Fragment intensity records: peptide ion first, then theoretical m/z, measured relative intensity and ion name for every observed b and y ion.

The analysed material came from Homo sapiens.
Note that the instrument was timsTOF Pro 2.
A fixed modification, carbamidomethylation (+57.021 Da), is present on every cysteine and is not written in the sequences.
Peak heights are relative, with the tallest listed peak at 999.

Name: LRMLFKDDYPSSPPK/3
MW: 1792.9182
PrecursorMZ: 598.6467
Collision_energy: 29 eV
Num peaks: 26
244.166 355 y2
306.671 477 y6^2+
341.218 379 y3
401.233 481 b3
428.250 375 y4
452.757 416 b7^2+
503.230 631 y9^2+
510.271 832 b8^2+
514.317 191 b4
515.282 324 y5
591.802 409 b9^2+
612.335 528 y6
640.329 239 b10^2+
640.812 379 y11^2+
661.385 999 b5
727.361 348 b12^2+
775.398 273 y7
775.887 293 b13^2+
789.480 218 b6
824.414 242 b14^2+
890.425 324 y8
904.507 245 b7
1005.452 266 y9
1019.534 297 b8
1182.598 218 b9
1366.682 157 b11

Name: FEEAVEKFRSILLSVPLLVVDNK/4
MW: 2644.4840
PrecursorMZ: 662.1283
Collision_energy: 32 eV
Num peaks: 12
277.118 497 b2
449.274 778 y8^2+
475.251 700 y4
477.198 467 b4
574.320 873 y5
687.404 383 y6
725.390 562 b12^2+
800.488 449 y7
825.448 526 b14^2+
874.983 676 b15^2+
897.540 293 y8
923.509 999 b16^2+

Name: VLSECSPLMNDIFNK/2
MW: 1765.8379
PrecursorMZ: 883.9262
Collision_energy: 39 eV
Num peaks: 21
213.160 733 b2
261.156 482 y2
408.224 231 y3
429.234 246 b4
521.308 462 y4
589.265 582 b5
636.335 472 y5
676.297 517 b6
750.378 467 y6
773.350 346 b7
881.419 688 y7
886.434 276 b8
994.503 276 y8
1017.474 316 b9
1091.555 999 y9
1178.587 778 y10
1246.544 296 b11
1338.618 653 y11
1506.697 271 b13
1554.693 361 y13
1620.740 412 b14